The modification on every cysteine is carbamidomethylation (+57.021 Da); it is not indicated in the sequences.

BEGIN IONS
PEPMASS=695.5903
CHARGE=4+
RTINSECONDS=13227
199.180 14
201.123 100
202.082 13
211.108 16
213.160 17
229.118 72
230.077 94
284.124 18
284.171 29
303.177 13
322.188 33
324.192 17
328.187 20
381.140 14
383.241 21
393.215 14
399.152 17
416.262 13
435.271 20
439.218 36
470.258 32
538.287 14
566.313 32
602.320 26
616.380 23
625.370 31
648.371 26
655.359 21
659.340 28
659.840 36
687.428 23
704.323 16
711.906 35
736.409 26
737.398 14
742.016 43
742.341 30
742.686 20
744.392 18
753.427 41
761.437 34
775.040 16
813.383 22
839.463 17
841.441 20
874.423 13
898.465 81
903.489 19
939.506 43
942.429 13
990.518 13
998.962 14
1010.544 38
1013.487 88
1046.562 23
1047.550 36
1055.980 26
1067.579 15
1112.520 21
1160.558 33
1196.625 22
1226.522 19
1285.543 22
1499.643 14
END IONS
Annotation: y2 (284.171) | y3 (383.241) | y5 (625.370) | y6 (753.427) | y7 (939.506) | y7++ (470.258) | y8 (1010.544) | y18++ (1055.980) | y18+++ (704.323) | y19++ (1112.520) | y19+++ (742.016) | y20+++ (775.040) | y21+++ (813.383) | b2 (229.118) | b2-H2O (211.108) | b3-H2O (324.192) | b4-H2O (439.218) | b5-H2O (538.287) | a2 (201.123) | internal VLD (328.187)
Proposed peptide: EVLDVLDLTDHDSDMAAWQELVHK
Assignment confidence: probable
Not ruled out: none
Mods: none | Chemical formula: C121H187N31O42S | Calculated mass: 2778.3171 Da | Mass error: +5.4 ppm | Explained intensity: 37% | Bonds covered: 11 of 23 | Precursor neutral mass: 2778.332 Da | Stretches of unproven order: E1-V2, D7-A16, E20-L21, H23-K24

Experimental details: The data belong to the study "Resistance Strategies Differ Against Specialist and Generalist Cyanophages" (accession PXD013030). Experimental condition: organism: Synechococcus; treatment: cyanophage infection. Proteins were cut into peptides with trypsin. Instrument = Q Exactive; fragmentation = HCD.